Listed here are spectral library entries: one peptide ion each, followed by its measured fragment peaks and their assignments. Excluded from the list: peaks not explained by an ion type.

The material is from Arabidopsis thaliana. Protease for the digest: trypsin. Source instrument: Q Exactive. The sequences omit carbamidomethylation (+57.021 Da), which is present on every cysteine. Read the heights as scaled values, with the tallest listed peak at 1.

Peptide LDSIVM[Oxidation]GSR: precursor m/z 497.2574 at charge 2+
BEGIN PEAKS
158.0920 ... 0.05 <y1-NH3>
175.1200 ... 0.32 <y1>
201.1240 ... 0.78 <a2>
203.0670 ... 0.05 <int DS>
229.1190 ... 0.80 <b2>
298.1410 ... 0.31 <b3-H2O>
316.1530 ... 0.33 <b3>
319.1740 ... 0.23 <y3>
466.2090 ... 0.45 <y4>
501.2790 ... 0.95 <y5-CH4SO>
565.2790 ... 0.84 <y5>
614.3620 ... 0.22 <y6-CH4SO>
678.3570 ... 0.17 <y6>
701.3960 ... 1.00 <y7-CH4SO>
765.3960 ... 0.56 <y7>
816.4260 ... 0.62 <y8-CH4SO>
862.4190 ... 0.06 <y8-H2O>
880.4230 ... 0.41 <y8>
END PEAKS
Certainty: almost certain, 99%

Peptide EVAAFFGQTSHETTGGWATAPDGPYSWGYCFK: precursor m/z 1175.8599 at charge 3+
BEGIN PEAKS
120.0820 ... 0.17 <F immonium>
129.1030 ... 0.10 <y1-H2O>
136.0760 ... 0.05 <Y immonium>
147.1140 ... 0.07 <y1>
155.0820 ... 0.06 <int GP>
159.0930 ... 0.49 <W immonium>
201.1250 ... 0.22 <a2>
213.0880 ... 0.09 <int PD>
229.1200 ... 0.15 <b2>
233.1290 ... 0.07 <int PY-CO>
244.1090 ... 0.06 <int GW>
261.1250 ... 0.06 <int PY>
270.1100 ... 0.08 <int PDG>
282.1460 ... 0.19 <b3-H2O>
290.1520 ... 0.05 <int AAF>
294.1830 ... 0.10 <y2>
300.1570 ... 0.19 <b3>
353.1840 ... 0.18 <b4-H2O>
371.1950 ... 0.16 <b4>
454.2150 ... 0.20 <y3>
490.2700 ... 0.06 <a5>
500.2540 ... 0.08 <b5-H2O>
518.2650 ... 0.09 <b5>
530.2270 ... 0.07 <int PDGPY>
617.2740 ... 0.14 <y4>
674.3010 ... 0.43 <y5>
738.8210 ... 0.33 <y12^2+>
774.3390 ... 0.09 <y13^2+>
860.3810 ... 0.27 <y6>
947.4140 ... 0.28 <y7>
1111.4860 ... 0.06 <y20^2+>
1207.5330 ... 0.17 <y9>
1264.5520 ... 0.46 <y10>
1304.5950 ... 0.07 <b12>
1379.5870 ... 0.10 <y11>
1405.6479 ... 0.08 <b13>
1458.6180 ... 0.06 <y12-H2O>
1476.6379 ... 1.00 <y12>
1547.6770 ... 0.16 <y13>
1602.7230 ... 0.06 <b16-H2O>
1620.7380 ... 0.14 <b16>
1648.7200 ... 0.12 <y14>
1719.7570 ... 0.06 <y15>
END PEAKS
Certainty: almost certain, 99%

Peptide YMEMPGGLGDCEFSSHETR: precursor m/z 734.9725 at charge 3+
BEGIN PEAKS
120.0820 ... 0.58 <F immonium>
136.0770 ... 0.54 <Y immonium>
143.1190 ... 0.10 <int GL-CO>
155.0830 ... 0.13 <int PG>
171.1140 ... 0.11 <int GL>
175.1200 ... 0.41 <y1>
212.1040 ... 0.17 <int PGG>
261.0920 ... 0.16 <int ME>
267.1180 ... 1.00 <a2>
276.1670 ... 0.18 <y2>
286.1420 ... 0.16 <int LGD>
295.1130 ... 0.56 <b2>
405.2130 ... 0.10 <y3>
424.1560 ... 0.45 <b3>
497.2390 ... 0.16 <int PGGLGD>
542.2610 ... 0.17 <y4>
629.3000 ... 0.14 <y5>
716.3310 ... 0.29 <y6>
776.3320 ... 0.10 <y14^2+>
815.8540 ... 0.09 <y15-H2O^2+>
824.8620 ... 0.75 <y15^2+>
863.4050 ... 0.22 <y7>
992.4440 ... 0.15 <y8>
1152.4850 ... 0.23 <y9>
1267.5210 ... 0.11 <y10>
1324.5370 ... 0.30 <y11>
END PEAKS
Certainty: almost certain, 99%

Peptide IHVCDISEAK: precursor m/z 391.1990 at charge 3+
BEGIN PEAKS
129.1030 ... 0.73 <y1-H2O>
130.0870 ... 0.40 <y1-NH3>
133.0440 ... 0.07 <C(cam) immonium>
147.1140 ... 0.63 <y1>
200.1400 ... 0.12 <y2-H2O>
201.1240 ... 0.20 <y2-NH3>
218.1510 ... 0.88 <y2>
223.1560 ... 0.17 <a2>
251.1520 ... 1.00 <b2>
288.1200 ... 0.05 <int SEA>
329.1820 ... 0.17 <y3-H2O>
347.1930 ... 0.05 <y3>
350.2200 ... 0.53 <b3>
416.2130 ... 0.04 <y4-H2O>
434.2260 ... 1.00 <y4>
510.2470 ... 0.18 <b4>
512.1920 ... 0.23 <int HVCD>
547.3120 ... 0.05 <y5>
625.2800 ... 0.63 <b5>
END PEAKS
Certainty: almost certain, 99%